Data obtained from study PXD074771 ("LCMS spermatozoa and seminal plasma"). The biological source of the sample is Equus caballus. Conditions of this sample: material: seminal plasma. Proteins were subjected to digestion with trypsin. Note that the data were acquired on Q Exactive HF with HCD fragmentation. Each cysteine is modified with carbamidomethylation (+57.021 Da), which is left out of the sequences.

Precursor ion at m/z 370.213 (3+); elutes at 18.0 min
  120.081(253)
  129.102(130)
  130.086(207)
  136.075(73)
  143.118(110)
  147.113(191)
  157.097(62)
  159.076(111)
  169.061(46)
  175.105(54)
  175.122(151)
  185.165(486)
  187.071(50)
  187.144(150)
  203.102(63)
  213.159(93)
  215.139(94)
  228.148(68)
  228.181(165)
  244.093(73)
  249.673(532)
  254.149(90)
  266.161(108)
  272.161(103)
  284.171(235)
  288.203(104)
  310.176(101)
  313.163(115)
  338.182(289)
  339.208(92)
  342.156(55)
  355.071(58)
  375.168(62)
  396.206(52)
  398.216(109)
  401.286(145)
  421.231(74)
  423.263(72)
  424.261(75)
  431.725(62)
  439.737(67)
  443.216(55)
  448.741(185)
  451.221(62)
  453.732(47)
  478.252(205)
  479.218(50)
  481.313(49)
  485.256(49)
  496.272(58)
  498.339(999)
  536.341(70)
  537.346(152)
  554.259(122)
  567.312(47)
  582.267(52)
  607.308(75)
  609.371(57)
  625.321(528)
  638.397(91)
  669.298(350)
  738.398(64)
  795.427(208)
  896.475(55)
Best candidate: VLTGIFGHHK (confident)
Modifications: none | Molecular formula: C52H81N15O12 | Theoretical neutral mass: 1107.6189 Da | Explained intensity: 41% | Backbone bonds with an ion: 8 of 9 | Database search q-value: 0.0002 | Measured neutral mass: 1107.617 Da | Order taken from the database: V1-L2
Explained peaks: {"y5": 625.321, "a2": 185.165, "immonium F": 120.081, "y2": 284.171, "y7": 795.427, "y1-NH3": 130.086, "y4": 478.252, "y1": 147.113, "y8²⁺": 448.741, "y1-H2O": 129.102, "y5²⁺": 313.163, "y7²⁺": 398.216, "y2-H2O": 266.161, "LTG internal": 272.161, "b2": 213.159, "LTG-H2O internal": 254.149, "y3": 421.231, "y8-H2O²⁺": 439.737, "y6": 738.398, "y9-H2O²⁺": 496.272, "FGH internal": 342.156, "y8": 896.475, "FGHH internal": 479.218}